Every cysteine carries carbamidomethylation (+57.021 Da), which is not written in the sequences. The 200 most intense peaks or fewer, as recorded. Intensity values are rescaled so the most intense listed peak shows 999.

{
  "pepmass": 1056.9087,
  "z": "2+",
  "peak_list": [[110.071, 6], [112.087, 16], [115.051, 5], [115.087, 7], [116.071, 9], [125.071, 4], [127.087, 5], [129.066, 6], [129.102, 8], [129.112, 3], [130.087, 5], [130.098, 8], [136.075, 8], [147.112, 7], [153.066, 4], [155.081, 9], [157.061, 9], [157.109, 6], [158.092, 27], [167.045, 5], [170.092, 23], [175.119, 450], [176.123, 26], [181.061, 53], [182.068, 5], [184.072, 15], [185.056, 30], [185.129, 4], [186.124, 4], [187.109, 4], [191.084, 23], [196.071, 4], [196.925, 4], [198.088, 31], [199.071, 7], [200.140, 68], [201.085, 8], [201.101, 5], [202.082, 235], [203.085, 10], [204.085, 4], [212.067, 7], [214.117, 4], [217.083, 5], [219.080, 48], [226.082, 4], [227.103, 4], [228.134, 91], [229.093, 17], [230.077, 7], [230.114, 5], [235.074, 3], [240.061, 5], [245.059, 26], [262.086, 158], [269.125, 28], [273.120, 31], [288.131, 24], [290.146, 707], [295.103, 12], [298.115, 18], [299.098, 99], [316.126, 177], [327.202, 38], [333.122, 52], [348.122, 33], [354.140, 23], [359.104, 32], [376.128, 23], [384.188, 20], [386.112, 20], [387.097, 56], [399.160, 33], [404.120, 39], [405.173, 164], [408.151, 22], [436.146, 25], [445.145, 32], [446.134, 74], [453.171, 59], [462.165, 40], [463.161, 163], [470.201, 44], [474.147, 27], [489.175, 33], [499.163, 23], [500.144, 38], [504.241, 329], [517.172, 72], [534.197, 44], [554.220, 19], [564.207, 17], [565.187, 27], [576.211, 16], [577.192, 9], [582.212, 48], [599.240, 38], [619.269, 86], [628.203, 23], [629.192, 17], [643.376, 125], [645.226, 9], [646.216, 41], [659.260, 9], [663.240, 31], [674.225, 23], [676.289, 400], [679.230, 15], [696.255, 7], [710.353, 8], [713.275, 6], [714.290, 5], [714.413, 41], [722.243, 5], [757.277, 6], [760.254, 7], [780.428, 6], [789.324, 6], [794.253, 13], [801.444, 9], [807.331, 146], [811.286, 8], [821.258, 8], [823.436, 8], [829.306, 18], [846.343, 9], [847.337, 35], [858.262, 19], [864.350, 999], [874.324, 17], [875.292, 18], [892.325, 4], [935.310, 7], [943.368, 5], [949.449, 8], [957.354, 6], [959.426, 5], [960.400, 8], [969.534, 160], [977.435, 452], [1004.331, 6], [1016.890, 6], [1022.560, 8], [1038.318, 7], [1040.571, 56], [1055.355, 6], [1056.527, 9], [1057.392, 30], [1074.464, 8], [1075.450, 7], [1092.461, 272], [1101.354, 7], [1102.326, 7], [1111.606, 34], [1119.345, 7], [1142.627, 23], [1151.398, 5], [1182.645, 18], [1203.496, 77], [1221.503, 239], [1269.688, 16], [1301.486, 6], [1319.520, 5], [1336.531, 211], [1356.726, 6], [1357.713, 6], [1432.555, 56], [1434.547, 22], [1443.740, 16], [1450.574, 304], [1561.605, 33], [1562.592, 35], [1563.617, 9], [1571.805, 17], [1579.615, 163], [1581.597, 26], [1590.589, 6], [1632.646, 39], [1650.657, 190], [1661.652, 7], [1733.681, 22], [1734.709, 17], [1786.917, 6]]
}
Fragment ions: y1 175.119; y2 290.146; y3 405.173; y4 504.241; y5 619.269; y6 676.289; y7 807.331; y8 864.350; y9 977.435; y10 1092.461; y11 1221.503; y12 1336.531; y13 1450.574; y14 1579.615; y15 1650.657; b2 202.082; b3 316.126; b4 463.161; b5 534.197; b6 663.240; y1-H2O 157.109; y1-NH3 158.092; y2-NH3 273.120; y6-NH3 659.260; y7-H2O 789.324; y8-H2O 846.343; y9-H2O 959.426; y9-NH3 960.400; y11-H2O 1203.496; y13-H2O 1432.555; y14-H2O 1561.605; y14-NH3 1562.592; y15-H2O 1632.646; y16-CH4SO 1733.681; b2-H2O 184.072; b2-NH3 185.056; b3-H2O 298.115; b3-NH3 299.098; b4-CH4SO 399.160; b4-H2O 445.145; b4-NH3 446.134; b5-CH4SO 470.201; b5-NH3 517.172; b6-CH4SO 599.240; b6-H2O 645.226; b6-NH3 646.216; b7-CH4SO 713.275; b7-NH3 760.254; b8-NH3 875.292; b9-CH4SO 957.354; b9-NH3 1004.331; b10-NH3 1119.345; a3 288.131; internal M(ox)A-CO 191.084; internal AE 201.085; internal NN-CO 201.101; internal M(ox)A 219.080; internal NN 229.093; internal ND 230.077; internal NM(ox) 262.086; internal NM(ox)A 333.122; internal M(ox)AE 348.122; internal NNM(ox) 376.128; internal NM(ox)AE 462.165; internal NDED 474.147; Imm-R-NH3 112.087; Imm-R 129.112; y1 iso1 176.123; b2 iso1 203.085; b2 iso2 204.085; b7-CH4SO iso1 714.290; y14-NH3 iso1 1563.617; y16-CH4SO iso1 1734.709
Matches:
- SNNM(ox)AENDEDIGMGDVDDR 0.99
Formula: C79H125N25O39S2
Intensity explained: 78%
Cleavages seen: 17 of 18
Observed mass: 2111.803 Da

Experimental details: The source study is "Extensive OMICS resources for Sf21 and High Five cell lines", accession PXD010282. The study's record names Spodoptera frugiperda and Trichoplusia ni. Recorded for this sample: strain: Sf21; material: cells; extract: tryptic peptides, high pH reversed-phase prefractionated; method: MaxQuant Andromeda peak list, HCD FTMS. Proteins were cut into peptides with trypsin. The peak lists were processed by MaxQuant, which moves fragments of known charge to their 1+ m/z.